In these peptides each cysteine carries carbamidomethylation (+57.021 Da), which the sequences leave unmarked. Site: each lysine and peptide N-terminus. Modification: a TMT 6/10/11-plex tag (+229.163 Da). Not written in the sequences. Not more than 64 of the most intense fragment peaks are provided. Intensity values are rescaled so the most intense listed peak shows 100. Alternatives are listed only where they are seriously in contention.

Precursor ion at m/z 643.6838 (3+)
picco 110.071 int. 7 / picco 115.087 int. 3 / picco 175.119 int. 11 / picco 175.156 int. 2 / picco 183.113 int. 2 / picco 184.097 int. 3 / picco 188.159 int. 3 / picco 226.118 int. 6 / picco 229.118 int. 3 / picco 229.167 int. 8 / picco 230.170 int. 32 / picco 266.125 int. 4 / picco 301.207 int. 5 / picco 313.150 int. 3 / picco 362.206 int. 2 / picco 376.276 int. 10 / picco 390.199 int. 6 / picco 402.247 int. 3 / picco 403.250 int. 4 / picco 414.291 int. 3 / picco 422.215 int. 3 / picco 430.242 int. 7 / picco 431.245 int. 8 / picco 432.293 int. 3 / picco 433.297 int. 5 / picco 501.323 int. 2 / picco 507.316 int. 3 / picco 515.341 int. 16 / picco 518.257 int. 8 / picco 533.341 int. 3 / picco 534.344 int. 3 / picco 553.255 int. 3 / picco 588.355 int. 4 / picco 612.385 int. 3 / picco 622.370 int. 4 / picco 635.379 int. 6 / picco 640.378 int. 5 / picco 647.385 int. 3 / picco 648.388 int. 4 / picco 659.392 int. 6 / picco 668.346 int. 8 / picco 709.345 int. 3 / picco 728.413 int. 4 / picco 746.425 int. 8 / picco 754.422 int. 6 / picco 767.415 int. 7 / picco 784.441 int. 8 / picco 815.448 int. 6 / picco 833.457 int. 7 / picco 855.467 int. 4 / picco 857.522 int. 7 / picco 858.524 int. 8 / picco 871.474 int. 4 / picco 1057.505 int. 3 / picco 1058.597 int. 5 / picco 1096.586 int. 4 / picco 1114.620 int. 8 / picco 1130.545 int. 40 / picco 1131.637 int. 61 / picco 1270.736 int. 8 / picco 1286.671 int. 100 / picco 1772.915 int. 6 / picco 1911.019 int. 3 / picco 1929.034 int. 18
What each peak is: 175.119: y(1) | 515.341: y(4) | 784.441: y(7) | 871.474: y(8) | 1096.586: y(10) | 301.207: b(1) | 414.291: b(2) | 501.323: b(3) | 588.355: b(4) | 659.392: b(5) | 746.425: b(6) | 833.457: b(7) | 767.415: y(7)-NH3 | 728.413: b(6)-H2O | 815.448: b(7)-H2O | 1929.034: precursor | 230.170: intact tag
Putative peptide: AISSASSPQSPGDALRR, very high, 99%
Molecular formula: C77[13C]4H138N25[15N]O28
Calculated mass: 1928.0278 Da
Precursor mass error: +0.9 ppm
Source protein: Zinc finger RNA-binding protein (ZFR, Q96KR1)
Location: 954-970
Taxon: Homo sapiens
Observed mass: 1928.030 Da

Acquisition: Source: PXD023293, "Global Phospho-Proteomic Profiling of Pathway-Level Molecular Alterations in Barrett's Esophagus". Taxonomy: Homo sapiens. Conditions of this sample: material: esophageal biopsy; multiplexed: Barrett's esophagus, paired adjacent normal and non-Barrett's control biopsies. Proteolytic enzyme: trypsin. Acquired on Q Exactive HF-X. These are deconvoluted peaks, so an ion of higher charge, the precursor included, can appear at its 1+ m/z.